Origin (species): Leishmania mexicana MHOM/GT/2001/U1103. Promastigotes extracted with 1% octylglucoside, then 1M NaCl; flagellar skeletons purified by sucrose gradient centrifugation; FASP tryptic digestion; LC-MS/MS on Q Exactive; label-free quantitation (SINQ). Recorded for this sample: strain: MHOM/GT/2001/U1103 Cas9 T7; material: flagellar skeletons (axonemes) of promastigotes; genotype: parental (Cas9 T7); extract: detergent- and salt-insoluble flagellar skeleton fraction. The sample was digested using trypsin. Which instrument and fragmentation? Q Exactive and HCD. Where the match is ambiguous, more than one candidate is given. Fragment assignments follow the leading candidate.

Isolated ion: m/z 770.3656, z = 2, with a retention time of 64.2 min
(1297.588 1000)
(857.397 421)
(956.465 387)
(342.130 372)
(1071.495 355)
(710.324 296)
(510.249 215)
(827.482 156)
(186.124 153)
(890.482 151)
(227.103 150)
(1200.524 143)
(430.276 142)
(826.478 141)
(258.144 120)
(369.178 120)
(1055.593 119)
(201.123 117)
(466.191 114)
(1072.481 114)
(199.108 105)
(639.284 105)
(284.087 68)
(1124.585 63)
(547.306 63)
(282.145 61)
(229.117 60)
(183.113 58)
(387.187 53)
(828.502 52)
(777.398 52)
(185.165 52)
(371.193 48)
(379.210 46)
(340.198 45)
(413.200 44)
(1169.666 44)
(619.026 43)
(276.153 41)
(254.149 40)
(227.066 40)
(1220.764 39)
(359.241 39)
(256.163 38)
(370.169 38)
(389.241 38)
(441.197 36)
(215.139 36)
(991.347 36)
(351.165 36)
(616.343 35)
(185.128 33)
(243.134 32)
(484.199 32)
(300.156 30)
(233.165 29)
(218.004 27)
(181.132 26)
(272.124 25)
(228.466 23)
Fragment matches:
186.124  internal GK
199.108  internal PE-CO
227.103  internal PE
340.198  b4
342.130  internal PED
379.210  y3
441.197  internal PEDV
510.249  y4
639.284  y5
710.324  y6
857.397  y7
956.465  y8
1071.495  y9
1200.524  y10
1297.588  y11
Leading candidate: GGKPEDVFAEMFGR
Probability correct: 0.99
Next best: none found
Modifications: none; Elemental formula: C68H102N18O21S; Calculated monoisotopic mass: 1538.7188 Da; Share of listed intensity explained: 58%; Backbone bonds with an ion: 9 of 13; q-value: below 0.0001; Residues whose order the peaks leave open: G1-K3, F12-R14